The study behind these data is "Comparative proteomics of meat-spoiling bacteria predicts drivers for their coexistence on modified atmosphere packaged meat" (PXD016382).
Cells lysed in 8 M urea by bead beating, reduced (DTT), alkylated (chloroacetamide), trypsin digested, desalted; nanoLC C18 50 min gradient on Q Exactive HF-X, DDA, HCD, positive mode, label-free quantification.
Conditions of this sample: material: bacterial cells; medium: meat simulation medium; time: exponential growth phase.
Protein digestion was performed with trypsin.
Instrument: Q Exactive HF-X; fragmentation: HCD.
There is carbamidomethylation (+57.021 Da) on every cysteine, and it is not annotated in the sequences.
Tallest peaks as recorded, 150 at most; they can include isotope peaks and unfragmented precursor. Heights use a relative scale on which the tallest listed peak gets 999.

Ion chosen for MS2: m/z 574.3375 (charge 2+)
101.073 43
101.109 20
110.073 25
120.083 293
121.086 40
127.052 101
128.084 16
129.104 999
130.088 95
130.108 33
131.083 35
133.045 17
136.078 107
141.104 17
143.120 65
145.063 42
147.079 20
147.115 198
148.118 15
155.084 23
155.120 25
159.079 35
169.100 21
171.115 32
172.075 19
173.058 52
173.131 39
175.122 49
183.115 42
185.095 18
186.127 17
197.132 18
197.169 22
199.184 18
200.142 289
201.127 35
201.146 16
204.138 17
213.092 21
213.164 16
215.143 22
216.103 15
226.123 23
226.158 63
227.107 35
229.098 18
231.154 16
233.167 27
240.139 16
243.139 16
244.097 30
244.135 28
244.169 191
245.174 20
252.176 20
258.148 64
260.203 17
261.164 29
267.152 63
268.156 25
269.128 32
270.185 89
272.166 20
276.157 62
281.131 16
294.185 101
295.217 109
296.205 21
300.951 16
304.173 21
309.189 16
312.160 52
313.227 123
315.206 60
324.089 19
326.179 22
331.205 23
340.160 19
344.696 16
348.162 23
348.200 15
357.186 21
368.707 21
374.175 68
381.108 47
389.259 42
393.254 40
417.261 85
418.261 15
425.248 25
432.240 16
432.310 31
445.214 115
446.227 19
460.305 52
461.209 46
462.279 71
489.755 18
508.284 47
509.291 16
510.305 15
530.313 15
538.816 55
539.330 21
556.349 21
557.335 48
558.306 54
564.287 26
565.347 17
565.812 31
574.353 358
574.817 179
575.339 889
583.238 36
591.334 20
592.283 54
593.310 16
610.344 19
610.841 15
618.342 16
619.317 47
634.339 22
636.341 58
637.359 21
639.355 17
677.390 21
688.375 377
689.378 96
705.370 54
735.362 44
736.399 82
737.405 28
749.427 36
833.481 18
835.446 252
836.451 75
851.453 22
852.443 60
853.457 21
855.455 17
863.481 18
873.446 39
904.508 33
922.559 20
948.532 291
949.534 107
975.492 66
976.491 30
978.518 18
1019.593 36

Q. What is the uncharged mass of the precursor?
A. Take the m/z, subtract 1.00728, multiply what remains by 2, and you get 1146.660 Da.

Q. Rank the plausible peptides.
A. AKLFPEFAPK
How sure: high, 99%

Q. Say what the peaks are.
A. [(101.109, "imm K"), (120.083, "imm F"), (121.086, "imm F iso1"), (129.104, "y1-18"), (130.088, "y1-17"), (130.108, "y1-18 iso1"), (147.115, "y1"), (148.118, "y1 iso1"), (183.115, "b2-17"), (200.142, "b2"), (201.146, "b2 iso1"), (226.158, "y2-18"), (244.169, "y2"), (245.174, "y2 iso1"), (295.217, "b3-18"), (313.227, "b3"), (315.206, "y3"), (344.696, "y6^2"), (348.162, "internal-EFA"), (374.175, "internal-FPE"), (389.259, "internal-KLF"), (445.214, "internal-PEFA"), (462.279, "y4"), (538.816, "y9^2"), (688.375, "y6"), (689.378, "y6 iso1"), (835.446, "y7"), (836.451, "y7 iso1"), (904.508, "b8"), (948.532, "y8"), (949.534, "y8 iso1")]

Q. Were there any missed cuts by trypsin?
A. The number of missed sites is 1: after K2.

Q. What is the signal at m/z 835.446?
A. The identity of the m/z 835.446 peak is y7: the last 7 residues (FPEFAPK), charge 1+.

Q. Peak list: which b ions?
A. b2, b3 and b8.

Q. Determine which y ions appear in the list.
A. y1, y2, y3, y4, y6, y7, y8 and y9.